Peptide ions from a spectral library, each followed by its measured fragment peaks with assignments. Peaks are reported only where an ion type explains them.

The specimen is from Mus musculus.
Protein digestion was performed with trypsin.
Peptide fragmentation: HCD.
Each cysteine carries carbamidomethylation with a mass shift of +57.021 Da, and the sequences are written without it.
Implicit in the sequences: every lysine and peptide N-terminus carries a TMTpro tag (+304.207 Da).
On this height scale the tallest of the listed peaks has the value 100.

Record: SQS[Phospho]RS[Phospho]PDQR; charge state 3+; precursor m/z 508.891
• mz = 112.087, h = 2, annotation = imm R-NH3
• mz = 158.093, h = 2, annotation = y1-NH3
• mz = 175.120, h = 9, annotation = y1
• mz = 285.168, h = 5, annotation = y2-H2O
• mz = 286.152, h = 8, annotation = y2-NH3
• mz = 303.178, h = 100, annotation = y2
• mz = 373.218, h = 7, annotation = b4-H3PO4²⁺
• mz = 392.248, h = 4, annotation = b1
• mz = 456.718, h = 9, annotation = b5-H3PO4²⁺
• mz = 476.232, h = 34, annotation = precursor-H3PO4³⁺
• mz = 515.259, h = 21, annotation = y4
• mz = 520.306, h = 3, annotation = b2
• mz = 562.758, h = 28, annotation = b7-H3PO4²⁺
• mz = 584.284, h = 8, annotation = y5-H3PO4
• mz = 589.328, h = 2, annotation = b3-H3PO4
• mz = 626.787, h = 2, annotation = b8-H3PO4²⁺
Certainty: confident, 98%